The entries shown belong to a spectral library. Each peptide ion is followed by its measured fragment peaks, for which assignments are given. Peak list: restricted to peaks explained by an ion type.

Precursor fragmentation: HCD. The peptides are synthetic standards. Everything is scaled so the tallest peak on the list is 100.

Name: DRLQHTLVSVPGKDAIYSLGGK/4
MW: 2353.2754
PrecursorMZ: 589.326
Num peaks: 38
129.102 7 y1-H2O
215.139 2 int TL
261.155 3 y3
283.176 6 int PGK
325.672 7 b5^2
367.190 5 b6-H2O^2
376.196 20 b6^2
423.733 7 b7-H2O^2
432.738 12 b7^2
461.273 4 y5
469.239 2 int PGKDA
482.272 12 b8^2
513.278 4 b4
516.282 5 b14^3
516.618 7 b14^3 13C
516.783 12 b9-H2O^2
525.789 8 b9^2
539.964 5 b15^3
566.317 15 b10-H2O^2
575.322 4 b10^2
577.655 2 b16^3
582.325 3 int PGKDAI
584.825 80 precursor-H2O^4
585.074 100 precursor-NH3^4
603.330 28 y12^2
624.336 18 y6
650.337 6 b5
652.362 3 b12^2
652.866 5 y13^2
696.380 11 y14^2
737.416 7 y7
745.914 16 y15^2
802.458 12 y16^2
808.459 7 y8
852.981 4 y17^2
923.484 10 y9
1149.642 3 b10
1205.657 4 y12
Estimated probability: 99%

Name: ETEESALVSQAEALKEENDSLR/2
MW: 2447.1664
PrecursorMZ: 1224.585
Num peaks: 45
102.054 5 a1
175.118 14 y1
213.086 8 b2-H2O
241.081 7 int EE-H2O
259.093 13 int EE
342.129 13 b3-H2O
346.124 6 int EES
360.140 15 b3
375.235 46 y3
401.202 5 int ESAL
471.173 12 b4-H2O
489.185 7 b4
558.209 11 b5-H2O
604.306 16 y5
629.237 34 b6-H2O
647.247 30 b6
715.333 6 y6-H2O
733.352 22 y6
742.319 26 b7-H2O
760.340 28 b7
795.391 17 y14^2
841.397 13 b8-H2O
844.929 11 y15^2
859.400 11 b8
862.390 35 y7
901.469 11 y16^2
901.971 14 y16^2 13C
936.978 11 y17^2
980.491 13 y18^2
990.483 42 y8
1103.572 31 y9
1109.531 9 y20^2
1174.600 36 y10
1215.589 45 precursor-H2O^2
1303.641 28 y11
1374.686 52 y12
1485.721 9 y13-NH3
1502.745 22 y13
1571.746 6 y14-H2O
1572.744 11 y14-NH3
1589.775 100 y14
1671.804 8 y15-NH3
1688.852 45 y15
1801.938 14 y16
1802.926 17 y16 13C
Estimated probability: 99%